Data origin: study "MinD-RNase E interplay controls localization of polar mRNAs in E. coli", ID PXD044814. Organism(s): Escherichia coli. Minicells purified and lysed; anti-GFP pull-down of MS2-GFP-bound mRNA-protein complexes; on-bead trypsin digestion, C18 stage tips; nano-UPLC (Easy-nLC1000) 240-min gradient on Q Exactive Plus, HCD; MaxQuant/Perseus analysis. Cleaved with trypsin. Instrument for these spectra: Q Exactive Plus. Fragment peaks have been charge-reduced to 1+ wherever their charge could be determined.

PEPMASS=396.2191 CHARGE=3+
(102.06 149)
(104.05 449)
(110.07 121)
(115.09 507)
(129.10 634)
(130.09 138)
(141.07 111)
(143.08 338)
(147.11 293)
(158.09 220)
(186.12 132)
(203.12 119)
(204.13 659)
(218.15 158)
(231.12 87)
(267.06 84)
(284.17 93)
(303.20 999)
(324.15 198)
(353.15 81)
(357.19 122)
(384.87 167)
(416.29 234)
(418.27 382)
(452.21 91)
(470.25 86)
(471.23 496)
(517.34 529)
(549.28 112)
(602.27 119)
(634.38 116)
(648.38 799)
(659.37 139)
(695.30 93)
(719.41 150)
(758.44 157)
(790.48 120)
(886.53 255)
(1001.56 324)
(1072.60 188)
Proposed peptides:
1. NADKVNEIVGK: 99%
Explained intensity: 44%
Bond coverage: 9 of 10
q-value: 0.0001
Protein: Cell division protein DedD (dedD, P09549)
Species: Escherichia coli
Observed mass: 1185.635 Da
Residues the ladder does not order: N6-E7
Annotation:
(102.06 149) <imm E>
(104.05 449) <unassigned>
(110.07 121) <unassigned>
(115.09 507) <unassigned>
(129.10 634) <y1-H2O>
(130.09 138) <y1-NH3>
(141.07 111) <unassigned>
(143.08 338) <unassigned>
(147.11 293) <y1>
(158.09 220) <a2>
(186.12 132) <y2-H2O>
(203.12 119) <unassigned>
(204.13 659) <y2>
(218.15 158) <unassigned>
(231.12 87) <unassigned>
(267.06 84) <unassigned>
(284.17 93) <unassigned>
(303.20 999) <y3>
(324.15 198) <unassigned>
(353.15 81) <unassigned>
(357.19 122) <unassigned>
(384.87 167) <unassigned>
(416.29 234) <y4>
(418.27 382) <unassigned>
(452.21 91) <unassigned>
(470.25 86) <unassigned>
(471.23 496) <unassigned>
(517.34 529) <unassigned>
(549.28 112) <unassigned>
(602.27 119) <unassigned>
(634.38 116) <unassigned>
(648.38 799) <unassigned>
(659.37 139) <y6>
(695.30 93) <unassigned>
(719.41 150) <unassigned>
(758.44 157) <y7>
(790.48 120) <unassigned>
(886.53 255) <y8>
(1001.56 324) <y9>
(1072.60 188) <y10>